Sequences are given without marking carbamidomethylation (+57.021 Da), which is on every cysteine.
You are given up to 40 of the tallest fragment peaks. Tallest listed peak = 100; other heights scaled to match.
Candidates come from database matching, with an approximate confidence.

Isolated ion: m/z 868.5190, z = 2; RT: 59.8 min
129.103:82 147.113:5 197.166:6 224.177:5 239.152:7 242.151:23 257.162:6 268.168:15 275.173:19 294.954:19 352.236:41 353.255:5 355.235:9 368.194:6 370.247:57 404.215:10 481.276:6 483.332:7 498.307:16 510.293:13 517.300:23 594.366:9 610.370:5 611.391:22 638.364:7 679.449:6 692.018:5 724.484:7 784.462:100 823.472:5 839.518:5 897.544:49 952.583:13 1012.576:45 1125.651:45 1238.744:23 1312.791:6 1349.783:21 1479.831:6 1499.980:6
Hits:
1. GAKIQLLDLPGIIEGAK [confident]
Molecular formula: C79H138N20O23 | Theoretical neutral mass: 1735.0244 Da | Mass error: -0.5 ppm | Share of listed intensity explained: 89% | Bond coverage: 11 of 16 | From protein: Developmentally-regulated GTP-binding protein 1 (DRG1, Q9Y295) | Species: Homo sapiens | Observed mass: 1735.023 Da | Stretches of unproven order: G1-K3, P10-I12, G15-A16
Fragment matches:
129.103 82 y1-H2O
147.113 5 y1
197.166 6 ?
224.177 5 ?
239.152 7 b3-H2O
242.151 23 int(IQ)
257.162 6 b3
268.168 15 int(LPG)
275.173 19 y3
294.954 19 ?
352.236 41 b4-H2O
353.255 5 ?
355.235 9 int(IQL)
368.194 6 ?
370.247 57 b4
404.215 10 y4
481.276 6 b5-NH3
483.332 7 int(KIQL)
498.307 16 b5
510.293 13 int(PGIIE)
517.300 23 y5
594.366 9 b6-NH3
610.370 5 b12²⁺
611.391 22 b6
638.364 7 ?
679.449 6 ?
692.018 5 ?
724.484 7 b7
784.462 100 y8
823.472 5 ?
839.518 5 ?
897.544 49 y9
952.583 13 b9
1012.576 45 y10
1125.651 45 y11
1238.744 23 y12
1312.791 6 ?
1349.783 21 y13-NH3
1479.831 6 ?
1499.980 6 ?

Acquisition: Sample: Homo sapiens. Digested with trypsin. Ions fragmented via HCD.